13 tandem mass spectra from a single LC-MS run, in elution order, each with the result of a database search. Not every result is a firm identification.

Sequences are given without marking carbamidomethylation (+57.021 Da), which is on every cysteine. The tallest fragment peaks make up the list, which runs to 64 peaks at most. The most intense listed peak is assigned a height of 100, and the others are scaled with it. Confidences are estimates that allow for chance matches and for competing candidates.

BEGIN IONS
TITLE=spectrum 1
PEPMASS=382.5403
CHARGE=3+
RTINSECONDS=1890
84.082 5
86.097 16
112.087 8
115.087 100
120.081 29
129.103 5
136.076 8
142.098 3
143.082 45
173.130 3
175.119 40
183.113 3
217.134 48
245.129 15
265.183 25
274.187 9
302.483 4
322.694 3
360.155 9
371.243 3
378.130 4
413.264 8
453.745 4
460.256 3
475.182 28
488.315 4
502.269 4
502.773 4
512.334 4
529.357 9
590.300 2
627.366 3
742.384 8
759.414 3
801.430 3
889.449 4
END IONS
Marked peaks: 112.09 (Imm-R-NH3), 115.09 (a(2)), 120.08 (Imm-F), 143.08 (b(2)), 175.12 (y(1)), 217.13 (internal-PF-CO), 245.13 (internal-PF), 265.18 (y(4) 2+), 274.19 (y(2)), 322.69 (y(5) 2+), 360.16 (internal-PFD), 378.13 (internal-FDD), 413.26 (y(3)-NH3), 453.75 (y(7) 2+), 475.18 (internal-PFDD), 502.27 (y(8) 2+), 502.77 (y(8) 2+ M+1), 512.33 (y(4)-NH3), 529.36 (y(4)), 627.37 (y(5)-NH3), 742.38 (y(6)-NH3), 759.41 (y(6)), 889.45 (y(7)-NH3)
Leading candidate: AAPFDDVRVR, probability 99%

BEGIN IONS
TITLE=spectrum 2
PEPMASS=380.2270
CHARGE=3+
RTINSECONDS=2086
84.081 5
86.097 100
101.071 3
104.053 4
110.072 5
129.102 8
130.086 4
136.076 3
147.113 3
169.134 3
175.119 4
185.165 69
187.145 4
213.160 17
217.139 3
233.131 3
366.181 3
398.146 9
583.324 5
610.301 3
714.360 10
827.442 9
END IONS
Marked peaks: 84.08 (Imm-K-NH3), 86.10 (Imm-L/I), 104.05 (Imm-M), 110.07 (Imm-H), 129.10 (y(1)-H2O), 130.09 (y(1)-NH3), 147.11 (y(1)), 185.17 (a(2)), 213.16 (b(2)), 398.15 (internal-MEH), 583.32 (y(5)), 714.36 (y(6)), 827.44 (y(7))
Leading candidate: VIVLMEHVAK, probability 99%

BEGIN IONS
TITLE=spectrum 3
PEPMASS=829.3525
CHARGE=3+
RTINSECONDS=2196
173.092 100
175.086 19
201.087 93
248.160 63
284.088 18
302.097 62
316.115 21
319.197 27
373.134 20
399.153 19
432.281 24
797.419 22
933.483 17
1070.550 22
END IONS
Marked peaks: 173.09 (a(2)), 201.09 (b(2)), 248.16 (y(2)), 284.09 (internal-EDG-H2O), 302.10 (internal-EDG), 316.12 (b(3)), 319.20 (y(3)), 373.13 (b(4)), 399.15 (internal-PADD), 432.28 (y(4)), 933.48 (y(9)), 1070.55 (y(10))
Leading candidate: AEDGENPADDTADDHTVADDIATK, probability 90%

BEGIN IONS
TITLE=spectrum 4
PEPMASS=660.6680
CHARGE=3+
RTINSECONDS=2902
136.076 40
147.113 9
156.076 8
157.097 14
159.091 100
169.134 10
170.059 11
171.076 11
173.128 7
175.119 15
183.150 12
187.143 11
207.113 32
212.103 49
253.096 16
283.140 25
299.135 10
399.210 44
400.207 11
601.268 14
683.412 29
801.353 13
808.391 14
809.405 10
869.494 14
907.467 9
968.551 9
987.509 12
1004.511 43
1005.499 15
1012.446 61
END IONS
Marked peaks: 156.08 (y(1)), 157.10 (b(2)), 159.09 (Imm-W), 212.10 (internal-PN), 283.14 (internal-PNA), 399.21 (y(3)), 601.27 (y(5)), 683.41 (b(7)), 801.35 (y(7)), 869.49 (b(8)), 968.55 (b(9)), 1012.45 (y(9))
Leading candidate: GVGKDLLWVPNAESDSRH, probability 90%

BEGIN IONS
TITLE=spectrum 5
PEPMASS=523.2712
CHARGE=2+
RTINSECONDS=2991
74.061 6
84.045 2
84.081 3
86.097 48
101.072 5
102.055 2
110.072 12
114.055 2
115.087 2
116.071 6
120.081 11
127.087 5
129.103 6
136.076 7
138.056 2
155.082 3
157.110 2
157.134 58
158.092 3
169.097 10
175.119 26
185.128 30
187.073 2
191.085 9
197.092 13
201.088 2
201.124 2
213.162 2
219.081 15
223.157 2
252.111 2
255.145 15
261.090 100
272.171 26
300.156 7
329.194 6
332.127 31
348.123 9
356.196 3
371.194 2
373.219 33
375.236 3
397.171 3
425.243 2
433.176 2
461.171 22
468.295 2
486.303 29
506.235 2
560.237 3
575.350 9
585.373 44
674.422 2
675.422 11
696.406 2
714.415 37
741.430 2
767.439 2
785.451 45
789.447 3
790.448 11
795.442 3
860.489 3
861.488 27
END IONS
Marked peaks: 74.06 (Imm-T), 84.05 (Imm-E-H2O), 86.10 (Imm-L/I), 102.06 (Imm-E), 114.06 (b(1)), 157.11 (y(1)-H2O), 158.09 (y(1)-NH3), 175.12 (y(1)), 191.09 (internal-M[+15.9949]A-CO), 197.09 (b(2)-CH4SO), 201.09 (internal-AE), 213.16 (internal-VL), 219.08 (internal-M[+15.9949]A), 255.15 (y(2)-NH3), 261.09 (b(2)), 272.17 (y(2)), 300.16 (internal-AEV), 332.13 (b(3)), 348.12 (internal-M[+15.9949]AE), 356.20 (y(3)-NH3), 373.22 (y(3)), 397.17 (b(4)-CH4SO), 433.18 (a(4)), 461.17 (b(4)), 468.30 (y(4)-H2O), 486.30 (y(4)), 560.24 (b(5)), 585.37 (y(5)), 696.41 (y(6)-H2O), 714.42 (y(6)), 767.44 (y(7)-H2O), 785.45 (y(7))
Leading candidate: [+42.0106]-AM[+15.9949]AEVLTPR, probability 99%
Probable second peptide in the scan: ALADVSITVR (2+, m/z 522.81): 185.13 (b(2)), 371.19 (b(4)), 375.24 (y(3)), 575.35 (y(5)), 674.42 (y(6)), 789.45 (y(7)), 860.49 (y(8))

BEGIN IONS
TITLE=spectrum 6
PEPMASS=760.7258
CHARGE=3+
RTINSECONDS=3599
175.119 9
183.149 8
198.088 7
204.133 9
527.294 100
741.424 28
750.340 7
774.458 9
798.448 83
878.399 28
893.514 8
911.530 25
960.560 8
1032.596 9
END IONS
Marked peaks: 175.12 (y(1)), 527.29 (y(5)), 741.42 (y(7)), 750.34 (b(7)), 798.45 (y(8)), 878.40 (b(8)), 893.51 (y(9)-H2O), 911.53 (y(9))
Leading candidate: ITHPDADQIGGTYLGTIPASPR, probability 90%

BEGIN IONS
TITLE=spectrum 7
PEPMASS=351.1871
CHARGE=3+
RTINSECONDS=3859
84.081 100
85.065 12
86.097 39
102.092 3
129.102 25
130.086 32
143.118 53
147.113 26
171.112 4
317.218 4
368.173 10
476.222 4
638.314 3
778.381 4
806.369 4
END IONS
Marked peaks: 84.08 (Imm-K-NH3), 129.10 (y(1)-H2O), 130.09 (y(1)-NH3), 147.11 (y(1)), 317.22 (y(3)), 368.17 (b(7) 2+), 806.37 (b(8))
Leading candidate: KDADAAYAVK, probability 90%

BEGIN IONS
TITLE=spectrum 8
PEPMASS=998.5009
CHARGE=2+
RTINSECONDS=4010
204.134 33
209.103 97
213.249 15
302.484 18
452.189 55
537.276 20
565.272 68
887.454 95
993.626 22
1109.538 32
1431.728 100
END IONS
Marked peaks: 204.13 (y(2)), 209.10 (b(2)), 452.19 (b(4)), 537.28 (a(5)), 565.27 (b(5)), 1109.54 (b(11)), 1431.73 (y(14))
Leading candidate: AHQDLPSGGFVPMENIVGK, probability 90%

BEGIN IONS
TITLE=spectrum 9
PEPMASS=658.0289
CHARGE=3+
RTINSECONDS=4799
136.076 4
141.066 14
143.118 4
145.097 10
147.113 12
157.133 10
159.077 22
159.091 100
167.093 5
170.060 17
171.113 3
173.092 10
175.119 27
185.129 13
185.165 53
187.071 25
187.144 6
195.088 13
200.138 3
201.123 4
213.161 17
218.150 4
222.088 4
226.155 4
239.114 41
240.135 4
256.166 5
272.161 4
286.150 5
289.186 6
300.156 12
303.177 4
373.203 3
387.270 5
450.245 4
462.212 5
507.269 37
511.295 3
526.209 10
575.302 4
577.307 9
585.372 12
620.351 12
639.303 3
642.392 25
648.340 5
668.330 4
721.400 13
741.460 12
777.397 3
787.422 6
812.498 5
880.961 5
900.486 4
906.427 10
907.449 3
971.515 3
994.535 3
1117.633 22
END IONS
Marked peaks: 159.09 (Imm-W), 175.12 (y(1)), 185.17 (a(2)), 213.16 (b(2)), 272.16 (internal-TIG), 286.15 (y(3)-NH3), 303.18 (y(3)), 450.25 (y(4)), 507.27 (y(5)), 620.35 (y(6)), 721.40 (y(7)), 787.42 (y(15) 2+)
Leading candidate: LVWPIRDVSGQTIGFGAR, probability 90%

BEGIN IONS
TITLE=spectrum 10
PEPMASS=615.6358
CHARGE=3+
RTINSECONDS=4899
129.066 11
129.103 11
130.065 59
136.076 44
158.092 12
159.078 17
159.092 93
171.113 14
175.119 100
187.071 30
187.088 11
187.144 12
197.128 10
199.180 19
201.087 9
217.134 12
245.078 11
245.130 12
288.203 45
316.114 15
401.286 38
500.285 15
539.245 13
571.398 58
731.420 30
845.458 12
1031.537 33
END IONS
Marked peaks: 129.07 (internal-AG), 158.09 (y(1)-NH3), 159.08 (internal-GE-CO), 159.09 (Imm-W), 171.11 (internal-GL), 175.12 (y(1)), 187.07 (internal-GE), 201.09 (internal-EA), 245.08 (internal-DE), 288.20 (y(2)), 316.11 (internal-DEA), 401.29 (y(3)), 539.25 (b(5)-H2O), 571.40 (y(5)), 731.42 (y(6)), 845.46 (y(7)), 1031.54 (y(9))
Leading candidate: QLDEAWAGENCGLLLR, probability 90%

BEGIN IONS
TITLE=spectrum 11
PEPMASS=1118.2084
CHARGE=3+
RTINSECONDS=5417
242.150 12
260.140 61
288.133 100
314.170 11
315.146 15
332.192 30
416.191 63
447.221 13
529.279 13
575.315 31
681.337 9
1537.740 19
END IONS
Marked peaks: 242.15 (internal-QL), 260.14 (a(2)), 288.13 (b(2)), 315.15 (internal-WQ), 332.19 (y(3)), 416.19 (b(3)), 447.22 (y(4)), 529.28 (b(4)), 575.32 (y(5))
Leading candidate: TWQLSTVQVDPNLPERFDLEFM[+15.9949]DKDGQK, probability 60%

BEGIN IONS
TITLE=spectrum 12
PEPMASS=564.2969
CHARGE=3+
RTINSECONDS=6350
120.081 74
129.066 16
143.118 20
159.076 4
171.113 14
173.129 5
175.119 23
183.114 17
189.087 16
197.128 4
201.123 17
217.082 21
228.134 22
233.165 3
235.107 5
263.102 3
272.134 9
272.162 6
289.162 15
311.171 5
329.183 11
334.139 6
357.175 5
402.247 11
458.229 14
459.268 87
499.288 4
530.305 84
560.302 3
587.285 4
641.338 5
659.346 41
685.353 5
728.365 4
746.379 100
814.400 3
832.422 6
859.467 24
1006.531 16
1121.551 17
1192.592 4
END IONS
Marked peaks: 120.08 (Imm-F), 129.07 (b(2)), 143.12 (internal-AV-CO), 159.08 (internal-TG), 171.11 (internal-AV), 173.13 (internal-VT-CO), 175.12 (y(1)), 183.11 (internal-VT-H2O), 189.09 (internal-SE-CO), 201.12 (internal-VT), 217.08 (internal-SE), 228.13 (b(3)), 235.11 (internal-DF-CO), 263.10 (internal-DF), 272.13 (y(2)-NH3), 272.16 (internal-AVT), 289.16 (y(2)), 311.17 (b(4)-H2O), 329.18 (b(4)), 334.14 (internal-ADF), 357.18 (internal-GLAD), 402.25 (y(3)), 459.27 (y(4)), 499.29 (b(6)), 530.31 (y(5)), 641.34 (y(6)-H2O), 659.35 (y(6)), 685.35 (b(8)), 728.37 (y(7)-H2O), 746.38 (y(7)), 832.42 (b(9)), 859.47 (y(8)), 1006.53 (y(9)), 1121.55 (y(10)), 1192.59 (y(11))
Leading candidate: GAVTGLADFLSEAGLNR, probability 99%

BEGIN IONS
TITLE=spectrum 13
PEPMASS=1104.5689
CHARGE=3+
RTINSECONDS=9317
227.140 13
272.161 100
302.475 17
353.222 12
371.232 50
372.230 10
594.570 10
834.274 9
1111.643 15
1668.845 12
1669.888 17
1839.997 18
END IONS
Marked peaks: 272.16 (b(3)), 353.22 (b(4)-H2O), 371.23 (b(4)), 1111.64 (y(10)), 1668.85 (y(15))
Leading candidate: SALVLPSDEDADLFGIAEDELAAAVQHFVIR, probability 60%

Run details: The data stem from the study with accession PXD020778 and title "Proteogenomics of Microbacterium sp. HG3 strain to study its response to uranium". The sample originates from Microbacterium sp. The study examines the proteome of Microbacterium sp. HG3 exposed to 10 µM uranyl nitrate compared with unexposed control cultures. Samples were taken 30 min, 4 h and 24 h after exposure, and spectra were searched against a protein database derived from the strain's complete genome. Sample conditions: strain: HG3. The peptides result from digestion with trypsin. Note that the instrument was Q Exactive HF.